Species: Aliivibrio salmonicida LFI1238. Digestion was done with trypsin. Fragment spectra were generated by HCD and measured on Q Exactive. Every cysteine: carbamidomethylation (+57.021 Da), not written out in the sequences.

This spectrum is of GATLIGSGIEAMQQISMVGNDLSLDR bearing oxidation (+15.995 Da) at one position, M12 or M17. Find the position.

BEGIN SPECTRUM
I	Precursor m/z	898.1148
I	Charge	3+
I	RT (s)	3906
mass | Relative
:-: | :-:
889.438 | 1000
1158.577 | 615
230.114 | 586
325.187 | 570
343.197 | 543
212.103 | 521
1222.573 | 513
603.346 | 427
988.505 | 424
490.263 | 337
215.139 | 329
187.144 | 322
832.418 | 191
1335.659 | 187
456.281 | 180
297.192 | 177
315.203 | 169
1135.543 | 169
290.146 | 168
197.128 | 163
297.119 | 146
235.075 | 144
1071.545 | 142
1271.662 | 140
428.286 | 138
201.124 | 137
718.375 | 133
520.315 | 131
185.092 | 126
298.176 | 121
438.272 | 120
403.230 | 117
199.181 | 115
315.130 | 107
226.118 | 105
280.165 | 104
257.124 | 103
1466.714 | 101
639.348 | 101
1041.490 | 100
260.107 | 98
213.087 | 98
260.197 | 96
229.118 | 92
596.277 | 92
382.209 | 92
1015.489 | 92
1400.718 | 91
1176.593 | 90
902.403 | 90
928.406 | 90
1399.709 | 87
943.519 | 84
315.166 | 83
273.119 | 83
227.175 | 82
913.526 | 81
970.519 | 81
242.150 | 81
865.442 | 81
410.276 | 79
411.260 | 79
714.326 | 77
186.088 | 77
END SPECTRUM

Take y10 at 1135.543, y11 at 1222.573 and y12 at 1335.659: this evidence fits M17 and not M12. M17 is the modified position, so the peptide reads GATLIGSGIEAMQQISM(+15.99)VGNDLSLDR.

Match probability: 0.99
Marked peaks: 889.438 = y8; 1158.577 = y11-64; 230.114 = b3; 325.187 = b4-18; 343.197 = b4; 212.103 = b3-18; 1222.573 = y11; 603.346 = y5; 988.505 = y9; 490.263 = y4; 215.139 = int(TL); 187.144 = int(TL-28); 832.418 = y7; 1335.659 = y12; 456.281 = b5; 315.203 = a4; 1135.543 = y10; 290.146 = y2; 197.128 = int(TL-18); 235.075 = int(SM(+15.99)); 1071.545 = y10-64; 1271.662 = y12-64; 428.286 = a5; 201.124 = int(IS); 718.375 = y6; 438.272 = b5-18; 403.230 = y3; 199.181 = int(LI-28); 257.124 = int(QQ); 639.348 = b8-18; 260.107 = int(MQ); 229.118 = int(DL); 1400.718 = y13-64 isotope; 1399.709 = y13-64; 315.166 = int(IGSG); 273.119 = y2-17; 227.175 = int(LI); 970.519 = b11; 242.150 = int(QI)